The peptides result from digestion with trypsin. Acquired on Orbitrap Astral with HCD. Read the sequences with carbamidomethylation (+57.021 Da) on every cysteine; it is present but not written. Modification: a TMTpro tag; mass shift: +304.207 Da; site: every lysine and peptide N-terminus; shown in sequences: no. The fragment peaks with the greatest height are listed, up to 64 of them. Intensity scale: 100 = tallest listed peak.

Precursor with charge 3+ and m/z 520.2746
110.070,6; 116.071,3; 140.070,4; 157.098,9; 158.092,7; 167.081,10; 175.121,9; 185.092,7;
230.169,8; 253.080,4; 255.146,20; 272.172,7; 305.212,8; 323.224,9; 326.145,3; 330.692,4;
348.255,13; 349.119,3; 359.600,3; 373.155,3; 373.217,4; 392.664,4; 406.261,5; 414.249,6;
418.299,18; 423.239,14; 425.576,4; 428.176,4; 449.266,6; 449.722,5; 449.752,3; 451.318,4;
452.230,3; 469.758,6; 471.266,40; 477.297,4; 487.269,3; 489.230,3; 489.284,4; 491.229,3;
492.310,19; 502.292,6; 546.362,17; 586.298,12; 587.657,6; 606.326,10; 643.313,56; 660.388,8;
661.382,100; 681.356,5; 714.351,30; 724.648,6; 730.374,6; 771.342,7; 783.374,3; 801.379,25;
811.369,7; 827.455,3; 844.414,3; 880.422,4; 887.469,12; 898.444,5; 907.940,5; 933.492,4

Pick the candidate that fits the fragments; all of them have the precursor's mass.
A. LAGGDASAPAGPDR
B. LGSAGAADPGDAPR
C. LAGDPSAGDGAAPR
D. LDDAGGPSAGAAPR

Choose C, LAGDPSAGDGAAPR. Matching b and y ions: 3 for A, 3 for B, 13 for C and 5 for D.

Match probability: 0.99
Peak annotations: 157.098 internal PS-CO, 158.092 y1-NH3, 167.081 internal PS-H2O, 175.121 y1, 185.092 internal PS, 255.146 y2-NH3, 272.172 y2, 305.212 whole tag, 414.249 y4, 418.299 b1, 428.176 internal PSAGD, 449.722 y10²⁺, 471.266 y5, 546.362 b3, 586.298 y6, 643.313 y7, 661.382 b4, 714.351 y8, 783.374 y9-H2O, 801.379 y9, 827.455 b6-H2O, 880.422 y10-H2O, 898.444 y10